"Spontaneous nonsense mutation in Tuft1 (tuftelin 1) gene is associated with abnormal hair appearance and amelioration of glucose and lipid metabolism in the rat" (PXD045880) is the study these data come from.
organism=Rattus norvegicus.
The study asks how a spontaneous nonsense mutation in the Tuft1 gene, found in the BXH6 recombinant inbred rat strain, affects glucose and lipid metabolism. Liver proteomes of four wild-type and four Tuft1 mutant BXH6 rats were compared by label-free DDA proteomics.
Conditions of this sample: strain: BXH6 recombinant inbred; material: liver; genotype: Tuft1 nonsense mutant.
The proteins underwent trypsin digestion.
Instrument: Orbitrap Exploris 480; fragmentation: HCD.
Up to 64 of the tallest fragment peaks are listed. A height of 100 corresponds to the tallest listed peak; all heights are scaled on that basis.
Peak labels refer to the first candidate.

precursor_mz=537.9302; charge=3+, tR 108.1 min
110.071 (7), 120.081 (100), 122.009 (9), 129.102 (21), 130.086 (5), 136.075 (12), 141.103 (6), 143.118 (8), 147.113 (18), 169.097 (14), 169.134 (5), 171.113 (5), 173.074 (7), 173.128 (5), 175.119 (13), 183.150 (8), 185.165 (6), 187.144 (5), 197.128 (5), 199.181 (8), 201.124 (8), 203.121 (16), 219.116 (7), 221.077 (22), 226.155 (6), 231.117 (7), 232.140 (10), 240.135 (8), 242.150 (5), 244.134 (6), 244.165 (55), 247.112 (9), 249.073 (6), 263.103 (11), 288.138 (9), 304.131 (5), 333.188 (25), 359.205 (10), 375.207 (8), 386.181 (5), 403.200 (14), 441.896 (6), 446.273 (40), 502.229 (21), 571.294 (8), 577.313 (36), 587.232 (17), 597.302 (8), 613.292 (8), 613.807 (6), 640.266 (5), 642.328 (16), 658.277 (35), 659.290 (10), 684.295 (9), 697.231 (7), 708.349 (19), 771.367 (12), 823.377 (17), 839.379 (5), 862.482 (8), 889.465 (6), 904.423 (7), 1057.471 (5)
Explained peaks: 175.12 is y1 +R | 232.14 is y2 +G | 333.19 is y3 +T | 446.27 is y4 +L | 577.31 is y5 +M | 708.35 is y6 +M | 823.38 is y7 +D | 247.11 is b2 +M(+15.99)V | 304.13 is b3 +G | 403.20 is b4 +V | 571.29 is b6 +PA | 642.33 is b7 +A | 904.42 is b9 +FD | 240.14 is b3-CH4SO | 219.12 is a2 | 375.21 is a4 | 502.23 is int(PAAFD) | 120.08 is F immonium
Best candidate: M(+15.99)VGVPAAFDMMLTGR [0.99]
Modifications: oxidation on M1
Chemical formula: C69H114N18O20S3
Error: +4.3 ppm
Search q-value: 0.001
Observed mass: 1610.769 Da